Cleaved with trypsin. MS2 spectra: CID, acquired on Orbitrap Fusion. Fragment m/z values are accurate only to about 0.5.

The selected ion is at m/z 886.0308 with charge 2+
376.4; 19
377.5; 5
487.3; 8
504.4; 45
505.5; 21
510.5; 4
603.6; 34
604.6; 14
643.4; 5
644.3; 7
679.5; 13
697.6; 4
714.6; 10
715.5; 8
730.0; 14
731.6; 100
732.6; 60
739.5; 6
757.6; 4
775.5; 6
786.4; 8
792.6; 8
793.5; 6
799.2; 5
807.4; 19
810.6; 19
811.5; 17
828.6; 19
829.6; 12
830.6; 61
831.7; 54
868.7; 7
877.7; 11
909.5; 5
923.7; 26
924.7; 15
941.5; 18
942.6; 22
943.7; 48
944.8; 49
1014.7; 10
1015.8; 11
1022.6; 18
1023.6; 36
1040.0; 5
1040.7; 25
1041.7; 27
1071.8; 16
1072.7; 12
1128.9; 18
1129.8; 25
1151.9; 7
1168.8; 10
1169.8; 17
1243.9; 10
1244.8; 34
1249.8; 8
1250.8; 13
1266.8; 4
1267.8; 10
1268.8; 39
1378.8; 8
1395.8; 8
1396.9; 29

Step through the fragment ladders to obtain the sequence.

The neutral mass calculated from the precursor m/z 886.0308 and charge 2+ is 1770.047 Da.

With water plus a proton (19.018) as the starting point, the y ladder from the C-terminus reads:
y1 376.4: +357.4 = K(+229.16)
y2 504.4: +128.0 = Q
y3 603.6: +99.2 = V
y4 731.6: +128.0 = Q
y5 830.6: +99.0 = V
y6 943.7: +113.1 = L/I
y7 1014.7: +71.0 = A
y8 1071.8: +57.1 = G
y9 1128.9: +57.1 = G
y10 1243.9: +115.0 = D
From the last y ion to the intact peptide (MH+): 527.2 = an unassigned stretch

We read the b series from the N-terminus, starting from a proton (1.007):
b 643.4: +642.4 = an unassigned stretch
b 757.6: +114.2 = a mass that would fit N, or G + G
b 828.6: +71.0 = A
b 941.5: +112.9 = L/I
b 1040.7: +99.2 = V
b 1168.8: +128.1 = Q
b 1267.8: +99.0 = V
b 1395.8: +128.0 = Q
Last b ion to whole peptide (MH+, less water): 357.2 = K(+229.16)

These steps get as far as {527.2}DGGALVQVQK(tmt), leaving the gaps open. Each L may be isoleucine.

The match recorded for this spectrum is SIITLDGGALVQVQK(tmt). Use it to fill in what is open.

527.2 = SIITL (calculated 527.332)
Peptide mass: 1770.045 Da (calculated).

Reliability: very high, 99%
Ions assigned:
376.4: y1
377.5: y1 isotope
504.4: y2
510.5: b5-H2O
603.6: y3
604.6: y3 isotope
643.4: b6
714.6: y4-NH3
731.6: y4
732.6: y4 isotope
739.5: b8-H2O
757.6: b8
810.6: b9-H2O
828.6: b9
829.6: b9 isotope
830.6: y5
923.7: b10-H2O
924.7: b10-H2O isotope
941.5: b10
943.7: y6
1014.7: y7
1040.7: b11
1071.8: y8
1072.7: y8 isotope
1128.9: y9
1151.9: b12-NH3
1168.8: b12
1243.9: y10
1249.8: b13-H2O
1250.8: b13-NH3
1267.8: b13
1378.8: b14-NH3
1395.8: b14